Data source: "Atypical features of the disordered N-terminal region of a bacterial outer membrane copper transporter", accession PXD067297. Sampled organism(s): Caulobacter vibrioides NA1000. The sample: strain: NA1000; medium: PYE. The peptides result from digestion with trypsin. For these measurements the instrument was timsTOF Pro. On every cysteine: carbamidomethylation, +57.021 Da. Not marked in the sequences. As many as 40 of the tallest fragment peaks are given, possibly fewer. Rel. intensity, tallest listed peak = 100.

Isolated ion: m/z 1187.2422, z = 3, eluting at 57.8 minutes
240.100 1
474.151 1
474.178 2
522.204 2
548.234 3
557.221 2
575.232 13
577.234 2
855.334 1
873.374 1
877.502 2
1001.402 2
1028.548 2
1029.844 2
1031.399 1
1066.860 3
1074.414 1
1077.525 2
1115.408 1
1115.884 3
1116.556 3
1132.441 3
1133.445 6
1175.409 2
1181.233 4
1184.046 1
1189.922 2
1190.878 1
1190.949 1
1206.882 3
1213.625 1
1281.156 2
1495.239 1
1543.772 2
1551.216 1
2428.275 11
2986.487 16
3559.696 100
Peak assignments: 877.502 [y16²⁺], 2428.275 [y22], 1543.772 [y28²⁺], 474.178 [b4], 575.232 [b5], 1001.402 [b9], 1132.441 [b10], 1551.216 [b28²⁺], 557.221 [b5-H2O], 855.334 [b8-NH3], 1115.408 [b10-NH3], 1181.233 [p-H2O³⁺], 3559.696 [p]
Match: TDEQTPAEEMPFEADDAAQEIEALKLEVAQLK
Assignment confidence: 0.60
Precursor neutral mass: 3558.705 Da